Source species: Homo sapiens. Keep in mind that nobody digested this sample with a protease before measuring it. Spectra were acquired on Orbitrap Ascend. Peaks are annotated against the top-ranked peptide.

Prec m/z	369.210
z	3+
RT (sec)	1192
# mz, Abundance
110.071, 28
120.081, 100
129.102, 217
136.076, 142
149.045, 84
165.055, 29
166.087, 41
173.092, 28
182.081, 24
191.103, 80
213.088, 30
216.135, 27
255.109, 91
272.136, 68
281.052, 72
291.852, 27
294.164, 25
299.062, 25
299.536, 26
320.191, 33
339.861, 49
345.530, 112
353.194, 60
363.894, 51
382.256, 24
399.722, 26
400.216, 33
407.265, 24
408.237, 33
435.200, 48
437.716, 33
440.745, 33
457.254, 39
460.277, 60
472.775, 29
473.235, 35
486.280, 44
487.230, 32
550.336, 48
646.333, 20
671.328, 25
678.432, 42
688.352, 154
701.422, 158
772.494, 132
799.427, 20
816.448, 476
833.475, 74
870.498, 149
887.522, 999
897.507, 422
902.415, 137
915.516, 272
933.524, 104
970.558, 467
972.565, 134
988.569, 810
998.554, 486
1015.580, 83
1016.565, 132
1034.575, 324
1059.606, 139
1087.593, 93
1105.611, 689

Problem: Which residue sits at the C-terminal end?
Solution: The residue is alanine (A).

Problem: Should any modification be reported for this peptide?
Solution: No, nothing to report.

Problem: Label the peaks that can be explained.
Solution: 136.076 imm. Y, 173.092 y2-18, 191.103 y2, 255.109 b2-17, 272.136 b2, 382.256 internal PRK, 399.722 b6-18^2+, 400.216 b6-17^2+, 435.200 b3, 671.328 b5-17, 688.352 b5, 799.427 b6-17, 816.448 b6, 887.522 a7, 897.507 b7-18, 915.516 b7, 972.565 y8-18, 988.569 a8, 998.554 b8-18, 1016.565 b8, 1105.611 parent

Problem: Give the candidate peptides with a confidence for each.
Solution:
- DRYPRKVTA (almost certain, 99%)

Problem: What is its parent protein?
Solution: Large ribosomal subunit protein eL27 (RPL27, P61353), residues 47 to 55.